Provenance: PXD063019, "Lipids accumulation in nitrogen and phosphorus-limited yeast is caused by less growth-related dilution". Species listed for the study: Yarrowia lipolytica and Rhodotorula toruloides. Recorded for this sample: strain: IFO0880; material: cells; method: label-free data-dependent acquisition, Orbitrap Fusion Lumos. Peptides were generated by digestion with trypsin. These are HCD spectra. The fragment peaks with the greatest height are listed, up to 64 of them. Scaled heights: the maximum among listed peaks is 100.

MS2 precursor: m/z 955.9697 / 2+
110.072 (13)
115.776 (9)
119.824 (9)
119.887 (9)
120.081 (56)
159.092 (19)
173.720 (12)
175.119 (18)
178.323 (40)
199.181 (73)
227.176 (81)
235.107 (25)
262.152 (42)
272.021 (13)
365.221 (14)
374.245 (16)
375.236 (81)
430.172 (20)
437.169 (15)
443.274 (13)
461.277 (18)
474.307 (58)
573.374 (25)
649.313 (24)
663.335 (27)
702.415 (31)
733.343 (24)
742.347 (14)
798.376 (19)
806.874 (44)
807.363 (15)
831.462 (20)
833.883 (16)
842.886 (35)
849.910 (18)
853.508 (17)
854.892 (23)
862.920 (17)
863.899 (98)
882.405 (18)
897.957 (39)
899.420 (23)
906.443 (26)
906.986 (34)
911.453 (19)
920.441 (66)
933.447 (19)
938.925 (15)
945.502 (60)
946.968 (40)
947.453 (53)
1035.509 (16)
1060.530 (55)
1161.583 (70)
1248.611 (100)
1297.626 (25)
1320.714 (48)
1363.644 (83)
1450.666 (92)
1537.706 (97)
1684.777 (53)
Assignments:
ion	m/z
y1 +R	175.12
y2 +S	262.15
y3 +L	375.24
y4 +V	474.31
y5 +V	573.37
y6 +E	702.42
y7 +E	831.46
y8 +N	945.50
y9 +D	1060.53
y10 +T	1161.58
y11 +S	1248.61
y12 +D	1363.64
y13 +S	1450.67
y14 +S	1537.71
y15 +F	1684.78
y15 2+	842.89
y16 2+ +L	899.42
b2 +LL	227.18
b3 +F	374.25
b4 +S	461.28
b6 +SD	663.34
y15-H2O 2+	833.88
b4-H2O	443.27
a2	199.18
prec-H2O 2+	946.97
prec-NH3 2+	947.45
internal-FS	235.11
internal-FSSD	437.17
immonium F	120.08
Best candidate: LLFSSDSTDNEEVVLSR
Conf.: 99%
Other candidates: n/a
PTMs: none; Error: -1.1 ppm; Backbone bonds with an ion: 16 of 16; Measured neutral mass: 1909.925 Da; Residues the ladder does not order: none